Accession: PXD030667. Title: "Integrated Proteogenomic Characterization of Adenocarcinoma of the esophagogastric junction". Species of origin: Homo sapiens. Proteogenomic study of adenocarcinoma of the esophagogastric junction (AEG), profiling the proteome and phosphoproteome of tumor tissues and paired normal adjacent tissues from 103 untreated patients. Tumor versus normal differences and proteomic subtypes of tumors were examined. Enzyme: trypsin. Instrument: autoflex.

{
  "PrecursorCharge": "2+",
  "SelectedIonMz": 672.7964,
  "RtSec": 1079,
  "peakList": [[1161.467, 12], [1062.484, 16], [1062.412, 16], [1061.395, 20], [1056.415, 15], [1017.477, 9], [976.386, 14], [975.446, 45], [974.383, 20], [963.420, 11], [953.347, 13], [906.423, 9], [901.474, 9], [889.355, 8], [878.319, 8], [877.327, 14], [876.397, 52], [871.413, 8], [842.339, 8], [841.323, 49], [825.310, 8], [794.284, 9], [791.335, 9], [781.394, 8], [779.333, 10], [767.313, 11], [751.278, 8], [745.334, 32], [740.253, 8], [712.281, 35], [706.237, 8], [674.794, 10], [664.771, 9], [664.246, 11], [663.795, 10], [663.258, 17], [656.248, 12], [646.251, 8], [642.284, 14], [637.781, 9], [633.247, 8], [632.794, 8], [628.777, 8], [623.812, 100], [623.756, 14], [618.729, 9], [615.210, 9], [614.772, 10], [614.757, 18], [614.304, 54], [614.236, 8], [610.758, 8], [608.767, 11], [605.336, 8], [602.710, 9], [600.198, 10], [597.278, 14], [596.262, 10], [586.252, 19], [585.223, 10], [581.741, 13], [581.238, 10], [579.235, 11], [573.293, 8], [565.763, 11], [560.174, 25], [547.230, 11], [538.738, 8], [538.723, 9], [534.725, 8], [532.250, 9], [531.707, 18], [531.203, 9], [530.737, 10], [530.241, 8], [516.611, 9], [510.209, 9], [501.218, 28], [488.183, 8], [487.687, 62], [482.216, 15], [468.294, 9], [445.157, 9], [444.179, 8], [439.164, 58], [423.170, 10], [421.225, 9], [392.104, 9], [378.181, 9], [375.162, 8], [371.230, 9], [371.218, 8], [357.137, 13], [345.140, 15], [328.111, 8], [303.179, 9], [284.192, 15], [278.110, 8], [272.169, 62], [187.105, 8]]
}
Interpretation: AIVSPHGDES[Phospho]PR [high, 99%]
Theoretical neutral mass: 1343.5871 Da
Error: -6.6 ppm
Intensity explained: 38%
Organism: Homo sapiens
Neutral mass: 1343.578 Da
Order not fixed by the main ion series: A1-V3, G7-E9, P11-R12
Assigned peaks:
ion	m/z
y2+	272.17
b3+	284.19
b4+	371.23
y3+	439.16
y9-H3PO4++	482.22
y8++	487.69
y9++	531.20
b6+	605.34
prec-H3PO4++	623.81
y11-NH3++	628.78
y6-H3PO4+	642.28
prec-H2O++	663.80
y6+	740.25
y7-H3PO4+	779.33
y8-H3PO4+	876.40
y7+	877.33
b9+	906.42
y9-H3PO4+	963.42
y8+	974.38
b10-H3PO4+	975.45
y9+	1061.40
y10-H3PO4+	1062.48